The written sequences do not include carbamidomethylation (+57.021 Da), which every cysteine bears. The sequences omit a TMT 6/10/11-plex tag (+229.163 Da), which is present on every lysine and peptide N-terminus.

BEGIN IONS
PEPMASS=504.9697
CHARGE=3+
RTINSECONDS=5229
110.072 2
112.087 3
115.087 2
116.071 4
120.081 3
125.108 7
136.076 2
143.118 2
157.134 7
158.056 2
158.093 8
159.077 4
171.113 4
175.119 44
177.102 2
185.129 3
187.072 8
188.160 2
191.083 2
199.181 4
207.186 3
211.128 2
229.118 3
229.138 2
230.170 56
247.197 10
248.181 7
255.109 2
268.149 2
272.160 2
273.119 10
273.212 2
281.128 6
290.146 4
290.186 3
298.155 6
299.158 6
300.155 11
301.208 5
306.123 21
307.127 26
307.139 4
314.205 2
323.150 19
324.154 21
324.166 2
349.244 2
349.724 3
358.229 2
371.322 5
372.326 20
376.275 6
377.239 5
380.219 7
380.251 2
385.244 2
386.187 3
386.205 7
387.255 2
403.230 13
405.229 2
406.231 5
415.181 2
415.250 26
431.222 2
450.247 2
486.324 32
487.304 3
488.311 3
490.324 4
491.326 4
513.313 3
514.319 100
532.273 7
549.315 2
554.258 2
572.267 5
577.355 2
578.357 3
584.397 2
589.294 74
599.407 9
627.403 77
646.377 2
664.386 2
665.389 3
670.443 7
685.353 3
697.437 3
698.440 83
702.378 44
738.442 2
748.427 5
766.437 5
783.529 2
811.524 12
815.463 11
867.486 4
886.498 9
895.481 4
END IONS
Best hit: AGGVIAILGELDR (prob. 99%)
Elemental formula: C64[13C]4H118N17[15N]O20 | Theoretical neutral mass: 1511.8874 Da | Backbone bonds with an ion: 12 of 12 | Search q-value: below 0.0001 | Protein: Dihydroxy-acid dehydratase (ilvD, Q31QL1) | Neutral mass: 1511.887 Da | Residues whose order the peaks leave open: none
Peak assignments: 175.119 = y(1) +R; 290.146 = y(2) +D; 403.230 = y(3) +L; 532.273 = y(4) +E; 589.294 = y(5) +G; 702.378 = y(6) +L; 815.463 = y(7) +I; 886.498 = y(8) +A; 301.208 = b(1) +A; 358.229 = b(2) +G; 415.250 = b(3) +G; 514.319 = b(4) +V; 627.403 = b(5) +I; 698.440 = b(6) +A; 811.524 = b(7) +I; 158.093 = y(1)-17; 273.119 = y(2)-17; 386.205 = y(3)-17; 572.267 = y(5)-17; 685.353 = y(6)-17; 273.212 = a(1); 387.255 = a(3); 486.324 = a(4); 599.407 = a(5); 670.443 = a(6); 783.529 = a(7); 143.118 = int LG-28; 157.134 = int IA-28; 159.077 = int GE-28; 171.113 = int LG; 185.129 = int IA; 187.072 = int GE; 229.118 = int LD; 300.155 = int LGE; 415.181 = int GELD; 112.087 = R-17 immonium; 230.170 = whole tag

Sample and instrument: Organism(s): Synechococcus elongatus PCC 7942 = FACHB-805. Sample details: strain: PCC 7942; method: TMT labelling, nanoLC-MS/MS Q Exactive HF-X, HCD DDA; mixed conditions: uninduced, 2 h induced, 4 h induced degron system (3 replicates each). Proteolysis: trypsin.